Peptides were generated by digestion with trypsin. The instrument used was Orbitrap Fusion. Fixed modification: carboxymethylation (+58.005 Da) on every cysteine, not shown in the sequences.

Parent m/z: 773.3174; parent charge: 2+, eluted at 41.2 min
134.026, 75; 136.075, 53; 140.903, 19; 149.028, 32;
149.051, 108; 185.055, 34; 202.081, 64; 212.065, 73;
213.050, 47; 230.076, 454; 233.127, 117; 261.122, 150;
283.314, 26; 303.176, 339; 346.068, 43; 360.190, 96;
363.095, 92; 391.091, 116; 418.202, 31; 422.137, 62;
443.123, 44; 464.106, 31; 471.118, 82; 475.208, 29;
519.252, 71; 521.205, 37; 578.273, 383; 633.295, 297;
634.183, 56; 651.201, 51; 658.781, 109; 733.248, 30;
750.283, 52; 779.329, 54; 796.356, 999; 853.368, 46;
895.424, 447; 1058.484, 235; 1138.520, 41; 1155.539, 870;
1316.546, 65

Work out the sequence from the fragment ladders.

Precursor m/z 773.3174 at 2+ works out to 1544.620 Da neutral mass.

Here is the y series, read from the C-terminus and starting from water plus a proton (19.018):
y2 303.176: +284.158 = tentatively Q + R, order unknown
y3 418.202: +115.026 = D
y4 519.252: +101.050 = T
y5 633.295: +114.043 = N
y6 796.356: +163.061 = Y
y7 895.424: +99.068 = V
y8 1058.484: +163.060 = Y
y9 1155.539: +97.055 = P
y10 1316.546: +161.007 = C(+58.01)
Spacing between the final y ion and MH+: 229.08 = tentatively D + N, order unknown

With a proton (1.007) as the starting point, the b ladder from the N-terminus reads:
b2 230.076: +229.069 = tentatively D + N, order unknown
b3 391.091: +161.015 = C(+58.01)
b5 651.201: +260.110 = tentatively L/I + M(+15.99), or P + Y, order unknown
b6 750.283: +99.082 = V

Together the steps give (229.069 Da)CPYVYNTD(284.158 Da), with each open stretch written as its mass.

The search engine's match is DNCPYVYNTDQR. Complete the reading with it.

DN accounts for the 229.069 gap (calc. 229.070).
QR accounts for the 284.158 gap (calc. 284.160).
Whole peptide: calculated 1544.620 Da, measured 1544.620.

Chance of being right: 99%
Peak assignments: imm Y 136.075 | a2 202.081 | b2-H2O 212.065 | b2-NH3 213.050 | b2 230.076 | int. PY-CO 233.127 | int. PY 261.122 | y2 303.176 | int. PYV 360.190 | a3 363.095 | b3 391.091 | y3 418.202 | int. CPY 422.137 | b4-NH3 471.118 | y4 519.252 | int. CPYV 521.205 | y9²⁺ 578.273 | y5 633.295 | b5-NH3 634.183 | b5 651.201 | y10²⁺ 658.781 | b6-NH3 733.248 | b6 750.283 | y6-NH3 779.329 | y6 796.356 | y7 895.424 | y8 1058.484 | y9-NH3 1138.520 | y9 1155.539 | y10 1316.546